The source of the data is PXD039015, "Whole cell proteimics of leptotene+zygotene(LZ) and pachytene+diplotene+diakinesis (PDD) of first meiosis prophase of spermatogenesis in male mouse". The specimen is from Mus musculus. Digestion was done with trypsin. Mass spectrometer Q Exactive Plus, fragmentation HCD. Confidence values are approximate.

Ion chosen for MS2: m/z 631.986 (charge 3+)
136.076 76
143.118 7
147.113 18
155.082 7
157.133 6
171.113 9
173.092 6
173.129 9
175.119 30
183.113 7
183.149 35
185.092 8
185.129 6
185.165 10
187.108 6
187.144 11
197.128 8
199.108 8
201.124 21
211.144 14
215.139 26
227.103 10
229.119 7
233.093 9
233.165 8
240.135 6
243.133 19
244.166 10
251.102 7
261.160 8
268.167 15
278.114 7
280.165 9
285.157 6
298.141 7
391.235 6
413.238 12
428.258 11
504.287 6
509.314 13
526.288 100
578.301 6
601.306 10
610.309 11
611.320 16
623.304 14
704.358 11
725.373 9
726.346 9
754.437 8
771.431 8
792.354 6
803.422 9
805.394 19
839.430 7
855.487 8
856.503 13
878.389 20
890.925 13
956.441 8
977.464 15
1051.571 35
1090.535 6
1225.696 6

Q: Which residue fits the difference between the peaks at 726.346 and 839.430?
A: Spacing 113.084 -> leucine or isoleucine (L/I), residue mass 113.084.

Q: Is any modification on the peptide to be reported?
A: No modification to report.

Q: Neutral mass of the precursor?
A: 1892.936 Da, which is the difference m/z − 1.00728 multiplied by 3.

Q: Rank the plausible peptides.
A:
- LGNPSRSEDVLDYGPFK (99%)

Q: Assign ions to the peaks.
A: Imm-Y = 136.076, y14++ = 805.394, y1 = 147.113, y5 = 611.320, y16++ = 890.925, y12-H2O++ = 704.358, b2 = 171.113, y6 = 726.346, b9 = 956.441, a2 = 143.118, y7 = 839.430, y3 = 391.235, b3 = 285.157

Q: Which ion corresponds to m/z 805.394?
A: The ion y14++ accounts for m/z 805.394: the last 14 residues (PSRSEDVLDYGPFK), charge 2+.

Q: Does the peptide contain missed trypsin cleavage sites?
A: 1 skipped, after R6.